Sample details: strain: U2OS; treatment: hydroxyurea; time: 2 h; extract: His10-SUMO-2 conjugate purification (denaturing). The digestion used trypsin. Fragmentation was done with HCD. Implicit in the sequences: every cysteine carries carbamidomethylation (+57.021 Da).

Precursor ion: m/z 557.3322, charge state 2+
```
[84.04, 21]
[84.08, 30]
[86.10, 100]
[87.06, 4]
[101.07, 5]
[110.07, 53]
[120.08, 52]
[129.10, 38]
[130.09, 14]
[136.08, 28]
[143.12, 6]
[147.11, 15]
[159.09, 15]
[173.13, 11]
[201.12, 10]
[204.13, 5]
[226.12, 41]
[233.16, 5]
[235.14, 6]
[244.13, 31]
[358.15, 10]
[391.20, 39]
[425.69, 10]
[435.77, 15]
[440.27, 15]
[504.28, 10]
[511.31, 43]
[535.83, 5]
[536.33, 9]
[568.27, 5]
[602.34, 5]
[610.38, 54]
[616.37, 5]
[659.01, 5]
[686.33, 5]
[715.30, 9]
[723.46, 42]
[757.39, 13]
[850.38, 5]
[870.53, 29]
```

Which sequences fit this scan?
* (carb)-SIFLVAHRK	firm

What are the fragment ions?
84.08 [immonium K-NH3] | 86.10 [immonium L/I] | 110.07 [immonium H] | 120.08 [immonium F] | 129.10 [y1-H2O] | 130.09 [y1-NH3] | 147.11 [y1] | 226.12 [b2-H2O] | 244.13 [b2] | 391.20 [b3] | 435.77 [y7^2] | 440.27 [y3] | 504.28 [b4] | 511.31 [y4] | 610.38 [y5] | 723.46 [y6] | 870.53 [y7]

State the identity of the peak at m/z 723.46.
Peak m/z 723.46 -> y6: the last 6 residues (LVAHRK), charge 1+.